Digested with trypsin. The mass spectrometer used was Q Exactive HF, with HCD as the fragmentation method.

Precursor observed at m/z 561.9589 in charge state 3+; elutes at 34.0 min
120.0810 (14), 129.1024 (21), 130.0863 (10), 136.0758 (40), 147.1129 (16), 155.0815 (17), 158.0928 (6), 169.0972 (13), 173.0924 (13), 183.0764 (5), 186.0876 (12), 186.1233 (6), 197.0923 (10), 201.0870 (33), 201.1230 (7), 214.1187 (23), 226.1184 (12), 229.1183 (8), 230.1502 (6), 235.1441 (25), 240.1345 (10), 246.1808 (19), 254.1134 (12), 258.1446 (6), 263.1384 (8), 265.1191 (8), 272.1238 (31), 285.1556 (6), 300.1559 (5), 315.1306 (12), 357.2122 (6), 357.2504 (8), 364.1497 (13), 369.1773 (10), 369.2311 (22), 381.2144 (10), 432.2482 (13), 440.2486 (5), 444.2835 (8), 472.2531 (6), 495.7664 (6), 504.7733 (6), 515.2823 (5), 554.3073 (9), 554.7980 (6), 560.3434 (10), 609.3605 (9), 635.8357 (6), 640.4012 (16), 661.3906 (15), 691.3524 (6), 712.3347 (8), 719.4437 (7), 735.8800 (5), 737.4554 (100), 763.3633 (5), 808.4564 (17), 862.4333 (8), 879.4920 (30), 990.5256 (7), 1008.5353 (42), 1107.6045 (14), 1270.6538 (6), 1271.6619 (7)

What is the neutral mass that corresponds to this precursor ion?
1682.855 Da; that is (m/z − 1.00728) times 3.

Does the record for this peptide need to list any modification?
None to report.

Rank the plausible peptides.
VNAEYVEAFTKGEVK
Match confidence: 0.99

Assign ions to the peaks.
147.1129: y1
246.1808: y2
432.2482: y4
560.3434: y5
661.3906: y6
808.4564: y7
879.4920: y8
440.2486: y8^2
1008.5353: y9
504.7733: y9^2
1107.6045: y10
554.3073: y10^2
1270.6538: y11
635.8357: y11^2
735.8800: y13^2
214.1187: b2
285.1556: b3
129.1024: y1-H2O
130.0863: y1-NH3
357.2122: y3-H2O
990.5256: y9-H2O
495.7664: y9-H2O^2
691.3524: y12-H2O^2
197.0923: b2-NH3
186.1233: a2
158.0928: int. NA-CO
173.0924: int. AE-CO
183.0764: int. AE-H2O
186.0876: int. NA
201.0870: int. AE
201.1230: int. VE-CO
229.1183: int. VE
230.1502: int. TK
235.1441: int. YV-CO
263.1384: int. YV
300.1559: int. VEA
315.1306: int. NAE
364.1497: int. AEY
120.0810: imm. F
136.0758: imm. Y
1271.6619: y11 iso1